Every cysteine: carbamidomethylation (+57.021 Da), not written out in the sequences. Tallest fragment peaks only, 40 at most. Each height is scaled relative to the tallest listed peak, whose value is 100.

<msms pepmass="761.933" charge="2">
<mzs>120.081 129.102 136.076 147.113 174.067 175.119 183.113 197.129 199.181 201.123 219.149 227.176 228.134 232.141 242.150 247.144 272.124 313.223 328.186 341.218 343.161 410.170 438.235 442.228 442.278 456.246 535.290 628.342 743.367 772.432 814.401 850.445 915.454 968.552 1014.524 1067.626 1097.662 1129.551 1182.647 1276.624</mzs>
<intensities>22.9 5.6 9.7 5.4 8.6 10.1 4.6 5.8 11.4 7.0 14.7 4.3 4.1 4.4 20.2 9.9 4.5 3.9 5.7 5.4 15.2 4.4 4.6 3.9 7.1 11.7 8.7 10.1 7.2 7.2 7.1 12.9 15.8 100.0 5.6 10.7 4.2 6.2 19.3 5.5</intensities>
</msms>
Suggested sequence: GAIVDVPVGEQLLGR 99%
Calculated monoisotopic mass: 1521.8515 Da | Intensity explained: 52% | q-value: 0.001 | Peptide ends: one end was not made by the enzyme | Stretches of unproven order: G1-I3, P7-V8, G9-L13
Peak labels: y1 175.119; int VP 197.129; int LL-CO 199.181; int LL 227.176; y2 232.141; b3 242.150; a4 313.223; int IVD 328.186; b4 341.218; b5-H2O 438.235; b5 456.246; y7 772.432; y9 968.552; y10 1067.626; y11 1182.647

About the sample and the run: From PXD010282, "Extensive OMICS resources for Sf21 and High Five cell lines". Species in the dataset: Spodoptera frugiperda and Trichoplusia ni. Sample details: strain: Sf21; material: cells; extract: tryptic peptides, high pH reversed-phase prefractionated; method: MaxQuant Andromeda peak list, HCD FTMS. Proteolysis was carried out with trypsin. The software merged each recognised isotope cluster into one peak at charge 1.